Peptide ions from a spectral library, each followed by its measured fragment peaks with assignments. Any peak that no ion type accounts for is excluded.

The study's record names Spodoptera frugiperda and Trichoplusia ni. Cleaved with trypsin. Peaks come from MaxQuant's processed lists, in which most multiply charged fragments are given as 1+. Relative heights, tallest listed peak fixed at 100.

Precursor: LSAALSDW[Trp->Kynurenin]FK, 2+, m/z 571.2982
115.087 (16)[internal-AA-CO] 120.081 (100)[imm(F)] 129.102 (47)[y1-H2O+] 130.087 (25)[y1-NH3+] 131.081 (14)[internal-SA-CO] 143.082 (14)[internal-AA]
147.113 (36)[y1+] 157.134 (39)[internal-AL-CO] 159.077 (18)[internal-SA] 173.129 (71)[a2+] 183.113 (68)[b2-H2O+] 185.129 (38)[internal-AL]
201.123 (60)[b2+] 203.066 (12)[internal-SD] 212.102 (11)[internal-SAA-H2O] 230.113 (31)[internal-SAA] 244.165 (6)[a3+] 254.148 (82)[b3-H2O+]
272.160 (23)[b3+] 294.181 (29)[y2+] 306.109 (13)[internal-DW[Trp->Kynurenin]] 315.203 (11)[a4+] 325.188 (11)[b4-H2O+] 343.197 (17)[b4+]
393.141 (20)[internal-SDW[Trp->Kynurenin]] 467.229 (16)[y3-NH3+] 484.256 (19)[y3+] 506.226 (8)[internal-LSDW[Trp->Kynurenin]] 599.284 (19)[y4+] 686.314 (65)[y5+]
799.396 (41)[y6+] 870.434 (31)[y7+] 941.475 (33)[y8+] 1010.501 (6)[y9-H2O+] 1028.502 (34)[y9+]
Posterior probability: 90%

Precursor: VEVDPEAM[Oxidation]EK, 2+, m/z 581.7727
129.102 (5)[y1-H2O+] 130.086 (3)[y1-NH3+] 147.113 (4)[y1+] 185.092 (2)[internal-DP-CO] 187.108 (3)[internal-VD-CO] 199.108 (1)[internal-PE-CO]
201.123 (100)[a2+] 211.108 (10)[b2-H2O+] 213.087 (2)[internal-DP] 215.103 (3)[internal-VD] 219.080 (1)[internal-AM[Oxidation]] 227.102 (5)[internal-PE]
229.118 (69)[b2+] 276.157 (3)[y2+] 298.140 (7)[internal-PEA] 312.155 (8)[internal-VDP] 342.130 (2)[internal-DPE] 359.193 (5)[y3-CH4SO+]
409.172 (3)[y7-H2O++] 413.165 (2)[internal-DPEA] 423.191 (8)[y3+] 430.230 (9)[y4-CH4SO+] 443.213 (2)[b4+] 445.174 (4)[internal-PEAM[Oxidation]]
494.227 (12)[y4+] 559.274 (2)[y5-CH4SO+] 574.217 (4)[internal-PEAM[Oxidation]E] 623.270 (4)[y5+] 656.325 (43)[y6-CH4SO+] 720.327 (69)[y6+]
771.352 (9)[y7-CH4SO+] 835.355 (9)[y7+] 870.420 (10)[y8-CH4SO+] 934.419 (4)[y8+] 999.462 (2)[y9-CH4SO+] 1045.459 (1)[y9-H2O+]
1063.468 (2)[y9+]
Posterior probability: 90%

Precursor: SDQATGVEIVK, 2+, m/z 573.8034
129.102 (76)[y1-H2O+] 130.086 (51)[y1-NH3+] 147.113 (100)[y1+] 175.071 (64)[a2+] 185.056 (11)[b2-H2O+] 203.066 (97)[b2+]
246.181 (58)[y2+] 258.145 (23)[internal-TGV] 286.138 (45)[internal-GVE] 313.114 (17)[b3-H2O+] 324.191 (35)[internal-VEI-H2O] 331.124 (51)[b3+]
342.203 (48)[internal-VEI] 359.265 (38)[y3+] 387.187 (42)[internal-TGVE] 399.224 (29)[internal-GVEI] 402.162 (16)[b4+] 470.300 (12)[y4-H2O+]
488.308 (41)[y4+] 587.377 (11)[y5+] 644.396 (56)[y6+] 745.444 (71)[y7+] 816.482 (50)[y8+] 926.532 (40)[y9-H2O+]
927.515 (13)[y9-NH3+]
Posterior probability: 99%